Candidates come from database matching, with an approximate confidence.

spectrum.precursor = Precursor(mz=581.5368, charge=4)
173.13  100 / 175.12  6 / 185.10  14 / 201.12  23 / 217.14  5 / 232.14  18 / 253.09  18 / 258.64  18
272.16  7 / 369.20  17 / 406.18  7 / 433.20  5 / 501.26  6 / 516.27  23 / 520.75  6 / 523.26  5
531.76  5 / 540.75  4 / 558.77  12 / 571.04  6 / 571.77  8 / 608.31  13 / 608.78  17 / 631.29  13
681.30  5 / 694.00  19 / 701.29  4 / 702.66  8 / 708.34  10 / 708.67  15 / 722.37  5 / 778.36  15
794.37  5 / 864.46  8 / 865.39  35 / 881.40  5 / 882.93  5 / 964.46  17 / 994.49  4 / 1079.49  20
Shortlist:
1. [+43.0058]-SIAADHKDLIHDVSFDFHGR: almost certain
Modified residues: carbamylation on the N-terminus
Matched intensity: 54%
Species: Homo sapiens
Precursor neutral mass: 2322.118 Da
Peak identities: 865.39 [y(7)]; 516.27 [y(4)]; 1079.49 [y(9)]; 694.00 [y(18)³⁺]; 258.64 [y(4)²⁺]; 232.14 [y(2)]; 253.09 [int(DH)]; 964.46 [y(8)]; 369.20 [y(3)]; 608.78 [y(10)²⁺]; 778.36 [y(6)]; 185.10 [y(3)²⁺]; 608.31 [y(15)³⁺]; 631.29 [y(5)]; 406.18 [y(10)³⁺]; 520.75 [y(18)⁴⁺]; 175.12 [y(1)]; 433.20 [y(7)²⁺]; 881.40 [b(8)]; 994.49 [b(9)]

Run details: Sample: Homo sapiens. Sample conditions: strain: LoVo. For digestion, trypsin was used. Note that fragmentation was by HCD.